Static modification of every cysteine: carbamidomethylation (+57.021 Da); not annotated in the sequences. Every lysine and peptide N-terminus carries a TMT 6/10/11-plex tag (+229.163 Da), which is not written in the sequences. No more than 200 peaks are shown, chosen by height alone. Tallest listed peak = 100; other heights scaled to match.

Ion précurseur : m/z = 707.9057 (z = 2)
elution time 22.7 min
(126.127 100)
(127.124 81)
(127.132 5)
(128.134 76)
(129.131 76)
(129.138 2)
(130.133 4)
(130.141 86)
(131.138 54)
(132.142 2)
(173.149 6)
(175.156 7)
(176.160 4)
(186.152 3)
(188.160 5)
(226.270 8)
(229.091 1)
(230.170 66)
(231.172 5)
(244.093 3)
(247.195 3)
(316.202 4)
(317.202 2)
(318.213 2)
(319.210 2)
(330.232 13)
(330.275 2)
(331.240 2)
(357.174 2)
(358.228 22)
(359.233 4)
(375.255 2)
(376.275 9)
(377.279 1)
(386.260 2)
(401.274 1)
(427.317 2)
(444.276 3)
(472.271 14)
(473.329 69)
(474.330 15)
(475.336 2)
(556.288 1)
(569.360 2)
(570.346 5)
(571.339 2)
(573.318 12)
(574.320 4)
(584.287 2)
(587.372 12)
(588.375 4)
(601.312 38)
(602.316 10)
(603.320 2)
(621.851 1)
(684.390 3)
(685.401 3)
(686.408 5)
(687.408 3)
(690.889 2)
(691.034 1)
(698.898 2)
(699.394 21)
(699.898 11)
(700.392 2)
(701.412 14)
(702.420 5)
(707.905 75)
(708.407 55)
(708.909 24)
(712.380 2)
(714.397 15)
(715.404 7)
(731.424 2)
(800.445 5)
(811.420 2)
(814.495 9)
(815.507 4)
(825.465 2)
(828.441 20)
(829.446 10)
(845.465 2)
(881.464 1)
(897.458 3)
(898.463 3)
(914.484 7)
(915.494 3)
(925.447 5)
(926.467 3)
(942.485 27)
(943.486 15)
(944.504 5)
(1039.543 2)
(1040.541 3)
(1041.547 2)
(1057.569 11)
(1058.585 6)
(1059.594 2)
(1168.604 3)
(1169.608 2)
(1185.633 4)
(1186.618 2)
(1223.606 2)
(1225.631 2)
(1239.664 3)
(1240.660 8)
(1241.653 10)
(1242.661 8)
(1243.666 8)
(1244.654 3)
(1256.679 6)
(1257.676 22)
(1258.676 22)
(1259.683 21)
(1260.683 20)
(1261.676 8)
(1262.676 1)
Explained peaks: {"376.275": "y1 +K", "473.329": "y2 +P", "587.372": "y3 +N", "701.412": "y4 +N", "814.495": "y5 +I", "358.228": "b1 +Q", "472.271": "b2 +N", "601.312": "b3 +E", "714.397": "b4 +I", "828.441": "b5 +N", "942.485": "b6 +N", "1039.543": "b7 +P", "569.360": "y3-18", "570.346": "y3-17", "684.390": "y4-17", "584.287": "b3-17", "811.420": "b5-17", "925.447": "b6-17", "330.232": "a1", "444.276": "a2", "573.318": "a3", "686.408": "a4", "800.445": "a5", "914.484": "a6", "698.898": "precursor-18^2", "699.394": "precursor-17^2", "707.905": "precursor^2", "229.091": "int(NN)", "244.093": "int(NE)", "357.174": "int(NEI)", "230.170": "cleaved tag", "126.127": "reporter", "127.124": "reporter", "127.132": "reporter", "128.134": "reporter", "129.131": "reporter", "129.138": "reporter", "130.133": "reporter", "130.141": "reporter", "131.138": "reporter", "132.142": "reporter iso1", "231.172": "cleaved tag iso1", "359.233": "b1 iso1", "377.279": "y1 iso1", "474.330": "y2 iso1", "475.336": "y2 iso2", "574.320": "a3 iso1", "588.375": "y3 iso1", "602.316": "b3 iso1", "603.320": "b3 iso2", "687.408": "a4 iso1", "699.898": "precursor-17^2 iso1", "702.420": "y4 iso1", "708.407": "precursor^2 iso1", "708.909": "precursor^2 iso2", "715.404": "b4 iso1", "829.446": "b5 iso1", "915.494": "a6 iso1", "943.486": "b6 iso1"}
Match: QNEINNPK
Certainty: 0.99
Error: -0.9 ppm | Bonds covered: 7 of 7 | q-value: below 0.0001 | Protein match: Splicing factor 3A subunit 1 (SF3A1, Q15459) | Protein positions: 73-80 | Neutral mass: 1413.797 Da | Order not fixed by the main ion series: none

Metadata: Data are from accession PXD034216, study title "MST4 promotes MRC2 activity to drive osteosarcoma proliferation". The sample was taken from Homo sapiens. The sample: strain: SaOS-2; material: osteosarcoma cells; tmt mix: MST4 overexpression and empty vector control, three replicates each. The proteins were cleaved with trypsin. Instrument = Orbitrap Fusion; fragmentation = HCD.